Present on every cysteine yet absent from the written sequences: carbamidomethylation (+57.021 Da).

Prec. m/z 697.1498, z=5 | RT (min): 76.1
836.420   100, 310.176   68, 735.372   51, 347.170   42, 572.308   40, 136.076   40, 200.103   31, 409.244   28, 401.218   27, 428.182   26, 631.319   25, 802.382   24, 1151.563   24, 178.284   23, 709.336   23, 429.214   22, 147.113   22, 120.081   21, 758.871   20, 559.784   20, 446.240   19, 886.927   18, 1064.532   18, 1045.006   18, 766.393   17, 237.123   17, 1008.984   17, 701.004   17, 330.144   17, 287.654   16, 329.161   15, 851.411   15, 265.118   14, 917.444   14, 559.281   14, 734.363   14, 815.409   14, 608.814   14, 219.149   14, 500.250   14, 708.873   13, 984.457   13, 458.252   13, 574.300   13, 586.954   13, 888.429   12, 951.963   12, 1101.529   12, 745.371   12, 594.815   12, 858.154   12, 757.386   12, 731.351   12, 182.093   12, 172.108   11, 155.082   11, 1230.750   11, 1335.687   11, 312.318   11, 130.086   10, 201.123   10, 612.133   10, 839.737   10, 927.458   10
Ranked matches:
- QAFVAGGAGGGEPPHVPHHISDVLSDITYYVYK, 0.90
Mods: none
Elemental formula: C160H233N41O47
Precursor error: +0.7 ppm
Matched intensity: 58%
Protein match: WD repeat-containing protein 81 (WDR81, Q562E7)
Location: 422-454
Observed mass: 3480.713 Da
Residues whose order the peaks leave open: Q1-A2, A5-G6, G9-L24, D26-I27
Annotated peaks: 836.42 is y6 | 310.18 is y2 | 735.37 is y5 | 347.17 is b3 | 572.31 is y4 | 136.08 is Y immonium | 200.10 is b2 | 409.24 is y3 | 428.18 is int(TYY) | 631.32 is b7 | 1151.56 is y9 | 429.21 is b4-NH3 | 147.11 is y1 | 120.08 is F immonium | 446.24 is b4 | 1064.53 is y8 | 237.12 is int(TY-CO) | 330.14 is b3-NH3 | 329.16 is b3-H2O | 265.12 is int(TY) | 500.25 is b5-NH3 | 984.46 is b12-H2O | 574.30 is b6 | 182.09 is b2-H2O | 172.11 is a2 | 130.09 is y1-NH3 | 201.12 is int(IS) | 927.46 is y25^3+

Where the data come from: Sampled organism(s): Homo sapiens. Sample details: run type: fraction series; material: purified dynactin complex from brain; treatment: BS3 crosslinking; dose: 1.5 mM BS3; time: 2 hours crosslinking at 4 °C; extract: strong cation exchange crosslink enrichment; fraction: SCX fractions 20-21. The protein sample was treated with trypsin for digestion. Acquisition was done on Orbitrap Fusion Lumos.